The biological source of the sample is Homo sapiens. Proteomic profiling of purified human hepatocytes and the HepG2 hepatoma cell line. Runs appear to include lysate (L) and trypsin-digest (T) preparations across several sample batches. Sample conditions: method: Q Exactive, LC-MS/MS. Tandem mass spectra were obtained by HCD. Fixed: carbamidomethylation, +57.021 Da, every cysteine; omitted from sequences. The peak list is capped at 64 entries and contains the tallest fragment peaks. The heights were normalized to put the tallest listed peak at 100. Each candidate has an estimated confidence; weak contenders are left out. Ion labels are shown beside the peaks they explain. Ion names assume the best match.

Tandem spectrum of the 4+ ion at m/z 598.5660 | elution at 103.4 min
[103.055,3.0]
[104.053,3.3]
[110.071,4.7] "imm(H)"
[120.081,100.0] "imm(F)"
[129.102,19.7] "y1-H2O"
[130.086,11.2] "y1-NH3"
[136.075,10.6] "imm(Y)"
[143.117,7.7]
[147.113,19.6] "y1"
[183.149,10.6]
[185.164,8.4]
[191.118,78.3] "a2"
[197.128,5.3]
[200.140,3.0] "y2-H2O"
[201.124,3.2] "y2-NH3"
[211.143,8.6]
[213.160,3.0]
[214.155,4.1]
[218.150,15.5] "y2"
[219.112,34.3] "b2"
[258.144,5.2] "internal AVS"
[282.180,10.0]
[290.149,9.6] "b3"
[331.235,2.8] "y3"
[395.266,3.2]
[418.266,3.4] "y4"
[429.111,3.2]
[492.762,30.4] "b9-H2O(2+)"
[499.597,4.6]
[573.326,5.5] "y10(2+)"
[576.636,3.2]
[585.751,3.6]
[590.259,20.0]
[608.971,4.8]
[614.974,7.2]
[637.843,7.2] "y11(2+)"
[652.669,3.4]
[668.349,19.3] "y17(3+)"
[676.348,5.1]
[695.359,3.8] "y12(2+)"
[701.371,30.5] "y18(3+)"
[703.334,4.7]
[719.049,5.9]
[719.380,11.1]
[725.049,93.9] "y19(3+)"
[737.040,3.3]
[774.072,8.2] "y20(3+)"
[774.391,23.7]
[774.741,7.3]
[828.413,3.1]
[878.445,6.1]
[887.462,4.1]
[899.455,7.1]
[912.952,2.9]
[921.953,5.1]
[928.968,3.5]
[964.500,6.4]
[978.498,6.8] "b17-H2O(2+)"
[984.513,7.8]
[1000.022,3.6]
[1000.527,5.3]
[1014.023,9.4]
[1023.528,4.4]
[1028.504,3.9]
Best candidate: AFAVSRLEQDEYALRSHSLAK
Match confidence: 99%
Chemical formula: C105H167N31O33
Precursor mass error: +0.3 ppm
Explained intensity: 68%
Cleavages seen: 11 of 20
Protein: Trifunctional enzyme subunit beta, mitochondrial (HADHB, P55084)
Order taken from the database: S5-Q9, Y12-H17